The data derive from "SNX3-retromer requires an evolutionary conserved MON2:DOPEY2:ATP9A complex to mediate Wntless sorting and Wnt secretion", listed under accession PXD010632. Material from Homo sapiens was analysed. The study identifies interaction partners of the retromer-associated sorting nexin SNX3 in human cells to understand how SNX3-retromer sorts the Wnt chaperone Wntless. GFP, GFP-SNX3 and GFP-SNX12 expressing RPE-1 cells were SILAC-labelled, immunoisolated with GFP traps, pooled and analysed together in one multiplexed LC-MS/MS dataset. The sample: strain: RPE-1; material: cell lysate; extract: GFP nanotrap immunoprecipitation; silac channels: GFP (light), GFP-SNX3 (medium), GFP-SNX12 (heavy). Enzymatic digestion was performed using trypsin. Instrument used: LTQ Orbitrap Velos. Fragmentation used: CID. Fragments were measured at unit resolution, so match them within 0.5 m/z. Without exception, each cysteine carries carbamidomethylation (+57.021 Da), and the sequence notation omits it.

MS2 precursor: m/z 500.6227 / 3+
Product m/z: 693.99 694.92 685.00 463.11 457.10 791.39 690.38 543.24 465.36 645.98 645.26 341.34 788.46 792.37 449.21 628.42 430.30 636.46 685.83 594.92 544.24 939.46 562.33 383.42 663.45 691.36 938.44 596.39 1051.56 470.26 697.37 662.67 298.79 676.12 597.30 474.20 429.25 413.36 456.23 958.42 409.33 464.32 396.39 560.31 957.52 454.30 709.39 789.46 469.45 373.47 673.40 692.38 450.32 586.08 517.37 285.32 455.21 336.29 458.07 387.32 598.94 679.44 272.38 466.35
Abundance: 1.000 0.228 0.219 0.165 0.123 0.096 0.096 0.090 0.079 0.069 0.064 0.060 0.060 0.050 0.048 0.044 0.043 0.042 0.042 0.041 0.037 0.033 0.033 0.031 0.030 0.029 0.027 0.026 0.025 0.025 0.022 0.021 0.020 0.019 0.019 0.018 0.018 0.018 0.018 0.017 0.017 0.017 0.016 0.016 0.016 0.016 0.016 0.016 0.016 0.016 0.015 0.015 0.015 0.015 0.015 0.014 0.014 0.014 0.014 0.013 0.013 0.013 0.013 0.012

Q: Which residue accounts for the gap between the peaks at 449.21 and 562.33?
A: The peaks are 113.12 apart, matching leucine or isoleucine (L/I) with residue mass 113.08.

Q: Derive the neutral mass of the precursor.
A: By the relation M = (m/z − 1.00728) × 3, M is 1498.846 Da.

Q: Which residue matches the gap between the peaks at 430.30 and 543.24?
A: A residue mass of 113.08, that of leucine or isoleucine (L/I), matches the observed gap of 112.94.

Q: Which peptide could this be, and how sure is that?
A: IPTHLFTFIQFK(+8)
Estimated probability: 99%

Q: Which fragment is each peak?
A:
y3	430.30
b4	449.21
b4+i	450.32
y11-H2O³⁺	457.10
y11³⁺	463.11
y4	543.24
b5	562.33
y9²⁺	594.92
y10-H2O²⁺	636.46
y10²⁺	645.26
y11-H2O²⁺	685.00
y5	690.38
y11²⁺	693.99
y6	791.39
y7	938.44
b8-H2O	939.46
y8	1051.56

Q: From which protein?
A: RNA-binding protein RO60 (RO60, P10155), residues 121 to 132.

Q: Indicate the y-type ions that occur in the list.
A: y3, y4, y5, y6, y7, y8, y9, y10 and y11.

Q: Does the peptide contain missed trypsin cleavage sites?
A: None were missed.